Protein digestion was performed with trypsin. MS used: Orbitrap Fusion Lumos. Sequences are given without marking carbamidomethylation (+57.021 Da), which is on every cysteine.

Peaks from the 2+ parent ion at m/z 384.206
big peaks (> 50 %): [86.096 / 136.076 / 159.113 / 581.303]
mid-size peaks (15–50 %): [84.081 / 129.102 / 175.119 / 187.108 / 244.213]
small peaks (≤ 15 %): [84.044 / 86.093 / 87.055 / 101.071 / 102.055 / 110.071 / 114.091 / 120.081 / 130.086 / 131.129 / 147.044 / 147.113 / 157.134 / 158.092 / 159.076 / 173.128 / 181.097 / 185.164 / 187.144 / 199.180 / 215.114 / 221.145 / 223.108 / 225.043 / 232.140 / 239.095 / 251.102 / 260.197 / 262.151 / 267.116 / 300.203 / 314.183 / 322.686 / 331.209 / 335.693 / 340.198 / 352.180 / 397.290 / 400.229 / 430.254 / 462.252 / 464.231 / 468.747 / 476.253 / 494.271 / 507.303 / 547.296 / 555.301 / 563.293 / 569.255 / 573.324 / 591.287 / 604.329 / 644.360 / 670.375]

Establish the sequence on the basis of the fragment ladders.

The neutral mass is 766.397 Da for the 2+ precursor at m/z 384.206.

y ions: C-terminus first, starting mass water plus a proton (19.018):
y1 175.119: +156.101 = R
y2 232.140: +57.021 = G
y3 331.209: +99.069 = V
y4 494.271: +163.062 = Y
y5 581.303: +87.032 = S
Taking the last y ion from MH+ leaves 186.10 = possibly S + V

So far the sequence reads [186.10]SYVGR, with masses in place of the unread parts.

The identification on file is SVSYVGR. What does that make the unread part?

Gap 186.10 -> SV (186.100)
Its calculated mass is 766.397 Da, and the precursor gives 766.397.

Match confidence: very high
Annotation:
a2	159.113
y5	581.303
immonium Y	136.076
b2	187.108
y1	175.119
internal SY-CO	223.108
y3	331.209
internal SY	251.102
y4	494.271
y1-NH3	158.092
y3-NH3	314.183
y2	232.140
y2-NH3	215.114
y5-H2O	563.293